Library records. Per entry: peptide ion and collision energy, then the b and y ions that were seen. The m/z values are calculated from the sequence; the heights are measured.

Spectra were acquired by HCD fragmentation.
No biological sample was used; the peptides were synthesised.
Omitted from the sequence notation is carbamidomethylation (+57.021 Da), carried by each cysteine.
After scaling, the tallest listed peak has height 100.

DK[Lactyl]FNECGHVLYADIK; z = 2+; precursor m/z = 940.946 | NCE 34
147.113	49	y1
260.197	85	y2
316.150	100	b2
375.224	21	y3
446.261	33	y4
463.219	31	b3
609.324	35	y5
706.304	10	b5
722.408	37	y6
821.477	22	y7
1015.557	13	y9

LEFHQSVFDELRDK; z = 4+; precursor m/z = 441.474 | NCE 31
147.113	41	y1
243.134	23	b2
259.136	3	y6^3
262.140	5	y2
266.166	20	y4^2
308.159	12	y7^3
328.164	10	b5^2
330.687	21	y5^2
341.182	4	y8^3
388.201	15	y6^2
418.241	31	y3
458.565	100	y11^3
461.735	68	y7^2
507.588	28	y12^3
511.269	10	y8^2
531.325	40	y4
539.595	12	b13^3
550.602	28	y13^3
554.785	41	y9^2
618.815	12	y10^2
660.367	63	y5
687.344	52	y11^2
775.394	77	y6
922.463	64	y7
1021.531	1	y8
1108.563	10	y9

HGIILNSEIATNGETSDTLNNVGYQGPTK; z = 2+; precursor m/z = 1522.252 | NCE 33
195.088	53	b2
308.172	100	b3
345.213	31	y3
402.235	100	y4
421.256	46	b4
530.293	22	y5
534.340	48	b5
648.383	36	b6
693.357	37	y6
750.378	83	y7
849.446	24	y8
864.457	40	b8
977.541	39	b9
1048.579	30	b10
1406.691	21	y13

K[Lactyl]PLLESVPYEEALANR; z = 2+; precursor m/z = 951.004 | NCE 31
175.119	18	y1
289.162	3	y2
298.176	18	b2
360.199	5	y3
411.260	48	b3
483.238	1	y8^2
524.344	18	b4
544.320	5	y5
653.387	11	b5
673.363	4	y6
740.419	7	b6
802.405	7	y7
802.420	7	y14^2
839.487	3	b7
850.946	3	y15^2
965.469	3	y8
1062.521	100	y9
1099.603	1	b9
1161.590	9	y10
1248.622	22	y11
1377.664	30	y12
1490.749	21	y13
1541.810	1	b13
1603.833	7	y14
1700.885	4	y15

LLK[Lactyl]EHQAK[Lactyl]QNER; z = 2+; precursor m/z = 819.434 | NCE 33
175.119	18	y1
227.175	9	b2
304.162	10	y2
418.204	15	y3
427.292	32	b3
541.771	42	y8^2
546.263	14	y4
556.334	9	b4
693.393	21	b5
706.350	86	y10^2
746.379	29	y5
762.892	34	y11^2
817.416	63	y6
821.452	14	b6
892.489	12	b7
945.475	62	y7
1082.534	100	y8
1092.605	9	b8
1211.576	79	y9
1411.692	31	y10

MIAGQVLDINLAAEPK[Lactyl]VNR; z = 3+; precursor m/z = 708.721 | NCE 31
175.119	13	y1
245.132	19	b2
289.162	9	y2
294.677	1	y4^2
316.169	6	b3
343.203	35	y5^2
373.190	2	b4
388.230	6	y3
443.243	1	y7^2
501.249	10	b5
588.346	4	y4
600.317	17	b6
685.399	100	y5
713.401	5	b7
814.442	33	y6
828.428	21	b8
885.479	57	y7
918.500	1	b17^2
941.512	6	b9
956.516	42	y8
1055.555	18	b10
1069.600	9	y9
1168.639	1	b11
1183.643	7	y10
1239.677	1	b12
1296.727	1	y11
1411.754	3	y12
1524.838	1	y13
1623.906	1	y14

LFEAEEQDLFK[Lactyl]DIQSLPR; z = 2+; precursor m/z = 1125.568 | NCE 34
175.119	28	y1
261.160	51	b2
272.172	83	y2
385.256	20	y3
390.202	27	b3
461.239	18	b4
472.288	41	y4
590.282	5	b5
600.346	45	y5
713.430	67	y6
719.325	3	b6
828.457	71	y7
847.383	3	b7
962.410	11	b8
1028.573	68	y8
1075.494	5	b9
1175.642	100	y9
1288.726	57	y10
1403.753	60	y11
1531.812	40	y12
1660.854	39	y13
1789.897	19	y14
1860.934	11	y15
1989.976	3	y16

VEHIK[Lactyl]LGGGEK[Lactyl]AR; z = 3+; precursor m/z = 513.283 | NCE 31
175.119	30	y1
223.640	6	y3^2
229.118	6	b2
240.134	1	b4^2
246.156	27	y2
288.161	8	y4^2
316.672	14	y5^2
340.192	29	b5^2
345.182	19	y6^2
366.177	43	b3
373.693	6	y7^2
396.734	3	b6^2
425.245	5	b7^2
430.235	3	y8^2
446.272	48	y3
453.756	2	b8^2
479.261	31	b4
482.267	2	b9^2
530.293	1	y9^2
575.315	24	y4
586.835	1	y10^2
632.336	35	y5
655.365	4	y11^2
679.377	59	b5
689.358	61	y6
719.886	2	y12^2
746.379	100	y7
792.461	14	b6
849.483	4	b7
859.463	16	y8
906.504	1	b8
963.526	3	b9
1059.579	1	y9
1092.568	1	b10
1172.663	1	y10

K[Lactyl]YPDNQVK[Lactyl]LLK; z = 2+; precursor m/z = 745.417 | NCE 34
147.113	28	y1
260.197	7	y2
364.187	8	b2
373.281	5	y3
563.827	20	y9^2
573.397	18	y4
645.359	4	y10^2
672.465	8	y5
800.524	5	y6
914.567	15	y7
1029.594	11	y8
1126.647	100	y9

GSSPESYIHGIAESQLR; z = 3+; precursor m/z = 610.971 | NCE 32
145.061	15	b2
175.119	50	y1
232.093	6	b3
252.150	5	y4^2
288.203	30	y2
329.146	1	b4
416.262	7	y3
503.294	36	y4
632.336	35	y5
643.846	4	y11^2
687.362	90	y12^2
703.373	52	y6
708.326	3	b14^2
751.884	36	y13^2
800.410	100	y14^2
816.457	15	y7
843.926	7	y15^2
873.479	84	y8
1010.538	50	y9
1123.622	12	y10
1286.685	1	y11

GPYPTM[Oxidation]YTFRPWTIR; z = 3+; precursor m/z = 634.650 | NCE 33
155.081	98	b2
175.119	26	y1
288.203	7	y2
318.145	10	b3
389.251	1	y3
488.280	4	y7^2
538.804	5	y8^2
620.335	13	y9^2
672.383	12	y5
693.853	10	y10^2
744.377	18	y11^2
792.903	100	y12^2
874.435	23	y13^2

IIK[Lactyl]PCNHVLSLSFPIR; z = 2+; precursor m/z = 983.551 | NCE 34
175.119	54	y1
227.175	28	b2
288.203	10	y2
385.256	51	y3
427.292	58	b3
532.324	26	y4
584.846	6	y10^2
619.356	37	y5
732.440	22	y6
819.472	67	y7
932.556	100	y8
1031.625	61	y9
1168.684	37	y10
1282.727	21	y11